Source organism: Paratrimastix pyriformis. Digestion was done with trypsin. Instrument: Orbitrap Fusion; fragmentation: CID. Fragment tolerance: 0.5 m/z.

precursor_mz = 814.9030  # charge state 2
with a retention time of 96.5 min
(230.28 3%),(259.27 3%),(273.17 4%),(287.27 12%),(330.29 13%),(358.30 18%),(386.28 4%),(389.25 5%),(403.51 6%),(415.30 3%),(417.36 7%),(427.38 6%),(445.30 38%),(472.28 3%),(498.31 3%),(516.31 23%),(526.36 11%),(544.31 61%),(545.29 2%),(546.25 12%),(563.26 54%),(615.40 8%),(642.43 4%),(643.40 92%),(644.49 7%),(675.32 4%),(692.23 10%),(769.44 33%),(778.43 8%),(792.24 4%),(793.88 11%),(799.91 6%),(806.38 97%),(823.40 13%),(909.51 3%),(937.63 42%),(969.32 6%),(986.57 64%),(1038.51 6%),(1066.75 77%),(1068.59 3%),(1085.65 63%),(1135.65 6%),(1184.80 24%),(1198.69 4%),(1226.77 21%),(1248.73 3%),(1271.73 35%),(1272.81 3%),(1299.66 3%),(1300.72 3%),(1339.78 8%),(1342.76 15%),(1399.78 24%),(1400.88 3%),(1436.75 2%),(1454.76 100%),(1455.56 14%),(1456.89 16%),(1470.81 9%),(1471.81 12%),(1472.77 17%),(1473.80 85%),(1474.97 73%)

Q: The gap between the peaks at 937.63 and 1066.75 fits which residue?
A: The gap comes to 129.12. The residue that fits is glutamate (E), residue mass 129.04.

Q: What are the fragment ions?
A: {"y4": 563.26, "y5": 692.23, "y6": 823.40, "y7": 986.57, "y8": 1085.65, "y9": 1184.80, "y10": 1271.73, "y11": 1342.76, "b1": 287.27, "b2": 358.30, "b3": 445.30, "b4": 544.31, "b5": 643.40, "b7": 937.63, "b8": 1066.75, "b9": 1226.77, "b10": 1339.78, "b11": 1454.76, "y2-NH3": 273.17, "y3-NH3": 386.28, "y4-NH3": 546.25, "y5-NH3": 675.32, "y8-NH3": 1068.59, "b3-H2O": 427.38, "b4-H2O": 526.36, "b11-H2O": 1436.75, "a1": 259.27, "a2": 330.29, "a3": 417.36, "a4": 516.31, "a5": 615.40, "a7": 909.51, "a9": 1198.69, "b5 M+1": 644.49, "y10 M+1": 1272.81}

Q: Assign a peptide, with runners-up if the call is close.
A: (+229.16)-GASVVYMEC(+57.02)LDR - near certain, 99%

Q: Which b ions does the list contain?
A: b1, b2, b3, b4, b5, b7, b8, b9, b10 and b11.

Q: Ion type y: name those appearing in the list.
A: y4, y5, y6, y7, y8, y9, y10 and y11.